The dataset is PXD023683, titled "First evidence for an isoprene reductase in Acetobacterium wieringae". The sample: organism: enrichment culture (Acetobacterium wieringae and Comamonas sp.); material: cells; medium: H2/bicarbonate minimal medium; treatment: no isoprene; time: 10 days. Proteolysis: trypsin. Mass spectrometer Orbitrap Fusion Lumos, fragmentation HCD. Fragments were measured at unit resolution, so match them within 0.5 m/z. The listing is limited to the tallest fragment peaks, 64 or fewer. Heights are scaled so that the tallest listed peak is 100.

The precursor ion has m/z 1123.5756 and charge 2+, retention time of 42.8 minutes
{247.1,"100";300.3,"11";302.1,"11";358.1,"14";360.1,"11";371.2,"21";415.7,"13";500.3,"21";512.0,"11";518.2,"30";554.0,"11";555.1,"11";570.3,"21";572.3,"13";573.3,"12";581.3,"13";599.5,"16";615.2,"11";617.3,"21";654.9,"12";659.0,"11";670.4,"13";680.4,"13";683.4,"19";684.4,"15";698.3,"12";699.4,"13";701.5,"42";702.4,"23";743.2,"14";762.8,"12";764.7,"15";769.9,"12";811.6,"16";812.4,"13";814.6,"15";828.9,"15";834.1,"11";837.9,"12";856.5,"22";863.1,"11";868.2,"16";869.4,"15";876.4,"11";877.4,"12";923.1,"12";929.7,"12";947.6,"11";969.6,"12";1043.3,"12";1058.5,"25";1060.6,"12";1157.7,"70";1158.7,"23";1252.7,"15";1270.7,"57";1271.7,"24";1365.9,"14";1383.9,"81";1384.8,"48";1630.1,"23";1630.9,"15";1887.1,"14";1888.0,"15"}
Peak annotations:
- 247.1: y2
- 360.1: y3
- 572.3: y5
- 929.7: y17^2+
- 518.2: b5
- 617.3: b6
- 837.9: b16^2+
- 1887.1: b18
- 701.5: y13-18^2+
- 371.2: b4-18
- 500.3: b5-18
- 1060.6: a11
- 1888.0: b18 13C
Possible sequences:
- ESTAEVPLGFGTKPEMVIIPM, highly likely
PTMs: none
Elemental formula: C101H164N22O31S2
Theoretical neutral mass: 2245.1374 Da
Precursor error: -0.3 ppm
Cleavages seen: 6 of 20
Specificity: one end was not made by the enzyme
Order not fixed by the main ion series: E1-A4, P7-M16, V17-I18, P20-M21